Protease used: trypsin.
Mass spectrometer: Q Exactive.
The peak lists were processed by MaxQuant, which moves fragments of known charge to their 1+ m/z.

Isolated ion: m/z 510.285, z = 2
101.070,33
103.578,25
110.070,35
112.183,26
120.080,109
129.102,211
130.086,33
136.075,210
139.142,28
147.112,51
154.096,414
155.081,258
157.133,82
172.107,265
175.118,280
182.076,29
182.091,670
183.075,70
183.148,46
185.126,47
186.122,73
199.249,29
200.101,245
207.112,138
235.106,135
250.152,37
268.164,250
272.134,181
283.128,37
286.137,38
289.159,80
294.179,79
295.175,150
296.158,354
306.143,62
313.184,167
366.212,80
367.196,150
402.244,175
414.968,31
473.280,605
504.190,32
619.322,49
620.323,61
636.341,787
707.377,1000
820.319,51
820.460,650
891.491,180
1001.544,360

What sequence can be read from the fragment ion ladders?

Precursor record: m/z 510.285 | charge 2+ | neutral mass 1018.555 Da.

y fragments, read from the C-terminus, starting with one water and one proton (19.018):
y1 175.118: +156.100 = R
y2 289.159: +114.041 = N
y3 402.244: +113.085 = L/I
y4 473.280: +71.036 = A
y5 636.341: +163.061 = Y
y6 707.377: +71.036 = A
y7 820.460: +113.083 = L/I
y8 891.491: +71.031 = A
From the last y ion up to MH+: 128.07 = Q

b series, reading in from the N-terminus, initial value a proton (1.007):
b2 200.101: +199.094 = possibly A + Q (order not shown)
b3 313.184: +113.083 = L/I

The peptide QAIAYALNR is the match, with a theoretical mass of 1018.556 Da. Telling L from I takes more than these masses.

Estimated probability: 99%
Peak identities:
707.377,y6
636.341,y5
182.091,b2-H2O
820.460,y7
473.280,y4
296.158,b3-NH3
175.118,y1
172.107,a2
200.101,b2
136.075,immonium Y
272.134,y2-NH3
891.491,y8
402.244,y3
313.184,b3
295.175,b3-H2O
367.196,b4-NH3
207.112,AY-CO internal
235.106,AY internal
157.133,AI-CO internal
289.159,y2
366.212,b4-H2O
183.075,b2-NH3
306.143,AYA internal
185.126,AI internal
101.070,a1